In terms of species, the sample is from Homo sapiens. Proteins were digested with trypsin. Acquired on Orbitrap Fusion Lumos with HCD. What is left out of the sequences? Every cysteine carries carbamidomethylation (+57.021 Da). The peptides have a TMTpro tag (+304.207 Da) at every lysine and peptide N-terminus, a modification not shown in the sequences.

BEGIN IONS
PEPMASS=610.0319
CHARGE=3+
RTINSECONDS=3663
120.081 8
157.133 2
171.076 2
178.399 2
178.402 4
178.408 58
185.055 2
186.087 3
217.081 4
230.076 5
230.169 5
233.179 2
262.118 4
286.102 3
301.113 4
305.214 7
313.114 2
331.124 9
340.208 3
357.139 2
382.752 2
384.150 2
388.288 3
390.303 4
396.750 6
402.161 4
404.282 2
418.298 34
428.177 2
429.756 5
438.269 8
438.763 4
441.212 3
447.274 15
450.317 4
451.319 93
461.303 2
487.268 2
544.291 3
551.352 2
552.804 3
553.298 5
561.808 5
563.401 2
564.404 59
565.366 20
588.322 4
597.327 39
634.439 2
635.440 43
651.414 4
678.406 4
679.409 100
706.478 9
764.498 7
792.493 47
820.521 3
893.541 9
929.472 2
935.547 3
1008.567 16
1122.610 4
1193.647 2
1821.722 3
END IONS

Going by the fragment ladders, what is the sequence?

The precursor, m/z 610.0319 with charge state 3+, has neutral mass 1827.074 Da.

Reading the y ions from the C-terminus, with water plus a proton (19.018) as the start:
y1 451.319: +432.301 = K(+304.21)
y2 564.404: +113.085 = L/I
y3 635.440: +71.036 = A
y4 706.478: +71.038 = A
y5 820.521: +114.043 = N
y6 935.547: +115.026 = D
Spacing between the final y ion and MH+: 892.53 = unidentified residues

In the b series, reading runs from the N-terminus and begins at a proton (1.007):
b1 418.298: +417.291 = L/I with the terminal +304.21
b2 565.366: +147.068 = F
b3 679.409: +114.043 = N
b4 792.493: +113.084 = L/I
b5 893.541: +101.048 = T
b6 1008.567: +115.026 = D
b7 1122.610: +114.043 = N
b8 1193.647: +71.037 = A
From the end of the b ladder to the whole peptide (MH+, less water): 616.42 = unidentified residues

This spectrum was matched to IFNITDNAAIK, which has a computed mass of 1827.075 Da. Telling L from I takes more than these masses.

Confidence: 0.99
Labelled peaks: 451.319 y1, 564.404 y2, 635.440 y3, 706.478 y4, 820.521 y5, 935.547 y6, 418.298 b1, 565.366 b2, 679.409 b3, 792.493 b4, 893.541 b5, 1008.567 b6, 1122.610 b7, 1193.647 b8, 390.303 a1, 651.414 a3, 764.498 a4, 186.087 internal NA, 217.081 internal TD, 230.076 internal DN, 262.118 internal FN, 301.113 internal DNA, 313.114 internal TDN-H2O, 331.124 internal TDN, 402.161 internal TDNA, 120.081 imm(F), 305.214 tag ion